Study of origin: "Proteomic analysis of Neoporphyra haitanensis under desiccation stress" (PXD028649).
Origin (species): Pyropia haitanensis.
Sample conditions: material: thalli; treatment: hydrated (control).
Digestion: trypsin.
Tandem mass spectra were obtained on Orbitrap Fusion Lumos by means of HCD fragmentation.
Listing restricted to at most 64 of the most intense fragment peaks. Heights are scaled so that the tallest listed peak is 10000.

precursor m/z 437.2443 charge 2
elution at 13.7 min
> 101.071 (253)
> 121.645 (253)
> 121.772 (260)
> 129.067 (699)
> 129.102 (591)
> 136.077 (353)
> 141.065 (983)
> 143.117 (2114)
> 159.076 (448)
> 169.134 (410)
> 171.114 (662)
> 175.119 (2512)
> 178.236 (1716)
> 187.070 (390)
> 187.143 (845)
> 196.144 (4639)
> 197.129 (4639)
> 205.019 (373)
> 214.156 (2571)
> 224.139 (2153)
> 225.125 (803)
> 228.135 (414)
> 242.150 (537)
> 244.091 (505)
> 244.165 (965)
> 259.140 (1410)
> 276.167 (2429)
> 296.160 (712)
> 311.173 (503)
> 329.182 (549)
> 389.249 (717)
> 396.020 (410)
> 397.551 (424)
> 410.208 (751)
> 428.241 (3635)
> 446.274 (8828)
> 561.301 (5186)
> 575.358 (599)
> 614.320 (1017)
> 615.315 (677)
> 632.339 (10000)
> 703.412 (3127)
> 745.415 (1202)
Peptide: QLADGITR
Probability: 0.99
Chemical formula: C36H64N12O13
Theoretical neutral mass: 872.4716 Da
Precursor mass error: +2.8 ppm
Source protein: Uncharacterized protein (I4F81_001143, A0ACC3BKU8)
Precursor neutral mass: 872.474 Da
Order not shown by the fragments: none
Assignments: 101.071 a(1) | 143.117 int GI-28 | 159.076 int AD-28 | 171.114 int GI | 175.119 y(1) | 187.070 int AD | 214.156 a(2) | 224.139 b(2)-18 | 225.125 b(2)-17 | 242.150 b(2) | 244.091 int ADG | 259.140 y(2)-17 | 276.167 y(2) | 296.160 b(3)-17 | 389.249 y(3) | 410.208 b(4)-18 | 428.241 p-18^2+ | 446.274 y(4) | 561.301 y(5) | 614.320 y(6)-18 | 615.315 y(6)-17 | 632.339 y(6) | 745.415 y(7)